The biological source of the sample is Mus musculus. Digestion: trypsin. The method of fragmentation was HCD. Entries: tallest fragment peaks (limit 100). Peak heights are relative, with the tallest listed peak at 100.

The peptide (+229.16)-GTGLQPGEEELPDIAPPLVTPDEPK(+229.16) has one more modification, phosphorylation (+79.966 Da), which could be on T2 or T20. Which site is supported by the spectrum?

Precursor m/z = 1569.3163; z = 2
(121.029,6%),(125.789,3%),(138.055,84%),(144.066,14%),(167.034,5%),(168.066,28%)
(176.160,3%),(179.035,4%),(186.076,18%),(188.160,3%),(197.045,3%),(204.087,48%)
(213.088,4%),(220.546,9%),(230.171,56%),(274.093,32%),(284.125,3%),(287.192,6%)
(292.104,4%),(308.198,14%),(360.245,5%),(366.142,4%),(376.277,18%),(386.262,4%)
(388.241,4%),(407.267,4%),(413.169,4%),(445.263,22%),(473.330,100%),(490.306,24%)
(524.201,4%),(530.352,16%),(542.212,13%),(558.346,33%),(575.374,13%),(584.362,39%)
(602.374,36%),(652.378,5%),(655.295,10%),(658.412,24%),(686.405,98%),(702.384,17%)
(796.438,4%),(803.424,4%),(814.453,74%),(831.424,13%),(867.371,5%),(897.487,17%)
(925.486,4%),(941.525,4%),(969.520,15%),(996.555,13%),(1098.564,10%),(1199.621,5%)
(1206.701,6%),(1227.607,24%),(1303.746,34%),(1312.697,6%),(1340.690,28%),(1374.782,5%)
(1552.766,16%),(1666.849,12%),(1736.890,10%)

The modification is on T20: (+229.16)-GTGLQPGEEELPDIAPPLVT(+79.97)PDEPK(+229.16). For b4 at 558.346, b5 at 686.405 and b11 at 1340.690, T20 gives a match and placement on T2 gives none.

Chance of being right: 99%
Ions assigned: 213.088: internal PD, 230.171: intact tag, 284.125: internal PGE, 287.192: b1, 308.198: internal PPL, 360.245: a2, 376.277: y1, 388.241: b2, 407.267: internal PPLV, 413.169: internal PGEE, 445.263: b3, 473.330: y2, 530.352: a4, 542.212: internal PGEEE, 558.346: b4, 584.362: y3-H2O, 602.374: y3, 655.295: internal PGEEEL, 658.412: a5, 686.405: b5, 796.438: y5-H2O, 814.453: y5, 897.487: y6-H3PO4, 941.525: a8, 969.520: b8, 996.555: y7-H3PO4, 1098.564: b9, 1199.621: a10, 1206.701: y9-H3PO4, 1227.607: b10, 1303.746: y10-H3PO4, 1312.697: a11, 1340.690: b11, 1374.782: y11-H3PO4, 1552.766: b13, 1736.890: b15